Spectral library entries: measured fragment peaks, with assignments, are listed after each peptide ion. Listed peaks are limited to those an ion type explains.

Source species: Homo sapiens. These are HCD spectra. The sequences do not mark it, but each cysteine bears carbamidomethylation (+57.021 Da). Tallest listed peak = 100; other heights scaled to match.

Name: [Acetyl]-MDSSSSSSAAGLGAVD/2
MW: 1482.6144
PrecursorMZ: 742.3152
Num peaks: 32
146.064 18 a1
171.113 10 internal GL
174.059 37 b1
228.135 33 internal GLG
233.114 100 y2
289.086 55 b2
299.172 11 internal AGLG
348.123 19 a3
358.108 28 b3-H2O
361.172 21 y4
376.118 44 b3
445.140 95 b4-H2O
463.150 27 b4
531.280 28 y6
532.172 53 b5-H2O
550.180 10 b5
602.315 21 y7
619.204 42 b6-H2O
637.216 10 b6
706.235 27 b7-H2O
760.386 10 y9
793.268 17 b8-H2O
847.417 9 y10
864.308 26 b9-H2O
934.454 11 y11
953.356 20 b10
1010.374 24 b11
1021.484 11 y12
1123.455 15 b12
1180.474 17 b13
1233.512 14 b14-H2O
1251.516 17 b14
Confidence: firm, 99%

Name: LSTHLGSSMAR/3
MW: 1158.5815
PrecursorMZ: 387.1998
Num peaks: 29
110.071 22 Imm-H
173.128 11 a2
175.119 11 y1
201.123 5 b2
223.155 6 internal HL-CO
229.129 2 y2-NH3
239.114 17 internal TH
246.156 8 y2
251.149 12 internal HL
308.134 12 internal STH-H2O
326.145 36 internal STH
352.196 5 internal THL
360.170 2 y3-NH3
377.196 7 y3
411.234 8 a4
420.709 4 y8-H2O(2+)
429.715 54 y8(2+)
439.229 13 b4
464.227 9 y4
480.237 11 y9(2+)
514.749 7 y10-H2O(2+)
515.250 8 y10-H2O(2+) isotope
523.755 52 y10(2+)
551.258 13 y5
590.269 5 y6-H2O
608.281 100 y6
703.349 4 y7-H2O
721.363 65 y7
858.423 6 y8
Confidence: firm, 99%

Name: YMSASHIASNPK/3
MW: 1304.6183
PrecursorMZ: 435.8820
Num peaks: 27
104.054 7 Imm-M
110.072 28 Imm-H
129.103 14 y1-H2O
130.087 5 y1-NH3
131.082 8 internal SA-CO
136.076 100 Imm-Y
147.113 7 y1
159.077 6 internal SA
225.099 6 internal SH
226.156 9 y2-H2O
244.166 29 y2
267.117 32 a2
358.210 4 y3
383.169 11 internal SASH
383.715 15 y7(2+)
418.226 2 y8-H2O(2+)
427.232 13 y8(2+)
445.242 5 y4
462.750 7 y9(2+)
506.266 27 y10(2+)
516.279 30 y5
562.781 3 y11-H2O(2+)
571.787 9 y11(2+)
629.364 29 y6
766.422 8 y7
853.456 7 y8
924.493 2 y9
Confidence: firm, 99%